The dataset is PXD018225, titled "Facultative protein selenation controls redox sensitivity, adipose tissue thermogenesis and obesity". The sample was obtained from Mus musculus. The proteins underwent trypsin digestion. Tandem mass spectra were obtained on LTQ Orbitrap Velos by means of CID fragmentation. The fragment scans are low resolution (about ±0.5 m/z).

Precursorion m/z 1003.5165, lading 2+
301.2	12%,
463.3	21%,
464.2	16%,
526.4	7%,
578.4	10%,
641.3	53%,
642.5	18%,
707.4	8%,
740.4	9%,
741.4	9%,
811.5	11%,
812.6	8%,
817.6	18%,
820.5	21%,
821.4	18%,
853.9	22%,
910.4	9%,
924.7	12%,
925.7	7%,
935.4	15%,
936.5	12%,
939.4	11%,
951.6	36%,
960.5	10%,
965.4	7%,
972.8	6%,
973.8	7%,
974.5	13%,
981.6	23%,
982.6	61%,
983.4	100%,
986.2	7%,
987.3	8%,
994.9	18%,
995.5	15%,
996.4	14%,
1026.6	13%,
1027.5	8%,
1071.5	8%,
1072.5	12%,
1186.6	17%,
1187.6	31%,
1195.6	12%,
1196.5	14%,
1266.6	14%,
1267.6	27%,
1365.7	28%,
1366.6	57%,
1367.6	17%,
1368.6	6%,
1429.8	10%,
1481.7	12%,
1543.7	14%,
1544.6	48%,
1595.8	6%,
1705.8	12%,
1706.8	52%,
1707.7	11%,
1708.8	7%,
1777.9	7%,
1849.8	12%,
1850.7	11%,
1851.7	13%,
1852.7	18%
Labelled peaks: b1+ 301.2 | y2+ 463.3 | b3+ 526.4 | y3+ 578.4 | b4+ 641.3 | b4+ isotope 642.5 | y4+ 707.4 | b5+ 740.4 | b6+ 811.5 | y5+ 820.5 | y13++ 853.9 | y6+ 935.4 | b8+ 1071.5 | b9+ 1186.6 | y8+ 1195.6 | y9+ 1266.6 | y10+ 1365.7 | b12+ 1543.7 | y13+ 1705.8
Candidate: [TMT6plex]-APQDVAMEDLEDK[TMT6plex]S (99%)
Error: +5.2 ppm
Protein: Uncharacterized protein C11orf98 homolog (Q9D937)
Residues: 110-123
Organism: Mus musculus
Stretches of unproven order: P2-Q3, M7-E8, K13-S14